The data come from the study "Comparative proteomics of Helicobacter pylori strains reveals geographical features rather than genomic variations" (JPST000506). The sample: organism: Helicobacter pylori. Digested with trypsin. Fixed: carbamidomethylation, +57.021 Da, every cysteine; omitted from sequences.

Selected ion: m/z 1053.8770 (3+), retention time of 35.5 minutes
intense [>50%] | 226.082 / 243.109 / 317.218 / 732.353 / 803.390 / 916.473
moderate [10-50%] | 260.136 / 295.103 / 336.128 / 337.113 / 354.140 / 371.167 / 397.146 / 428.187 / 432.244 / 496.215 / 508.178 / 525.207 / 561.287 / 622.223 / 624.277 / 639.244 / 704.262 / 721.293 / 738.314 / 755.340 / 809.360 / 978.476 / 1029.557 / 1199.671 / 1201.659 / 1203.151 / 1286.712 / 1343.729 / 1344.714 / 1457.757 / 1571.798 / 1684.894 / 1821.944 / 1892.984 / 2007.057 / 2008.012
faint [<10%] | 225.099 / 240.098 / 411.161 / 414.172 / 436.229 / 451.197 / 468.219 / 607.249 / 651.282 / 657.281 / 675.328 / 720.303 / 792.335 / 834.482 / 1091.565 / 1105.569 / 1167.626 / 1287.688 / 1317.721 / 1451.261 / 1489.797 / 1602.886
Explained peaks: 317.22 (y3 +GIK) | 432.24 (y4 +D) | 561.29 (y5 +E) | 675.33 (y6 +N) | 732.35 (y7 +G) | 803.39 (y8 +A) | 916.47 (y9 +I) | 1029.56 (y10 +I) | 1199.67 (y12 +GL) | 1343.73 (y14 +GS) | 1457.76 (y15 +N) | 1571.80 (y16 +N) | 1684.89 (y17 +L) | 1821.94 (y18 +H) | 1892.98 (y19 +A) | 1167.63 (y23 2+) | 1203.15 (y24 2+ +A) | 243.11 (b2 +NQ) | 371.17 (b3 +Q) | 428.19 (b4 +G) | 755.34 (b7 +NNV) | 225.10 (b2-H2O) | 226.08 (b2-NH3) | 354.14 (b3-NH3) | 411.16 (b4-NH3) | 525.21 (b5-NH3) | 639.24 (b6-NH3) | 738.31 (b7-NH3) | 809.36 (b8-NH3) | 414.17 (int(QGNN)) | 436.23 (int(INAH)) | 1344.71 (y14 iso1)
Leading candidate: NQQGNNVATLINAHLNNGSGLIIAGNEDGIK
Posterior probability: 0.50
Competing matches: NQQGNNVATIINAHLNNGSGLIIAGNEDGIK - 0.50
I/L variants: identical fragment masses.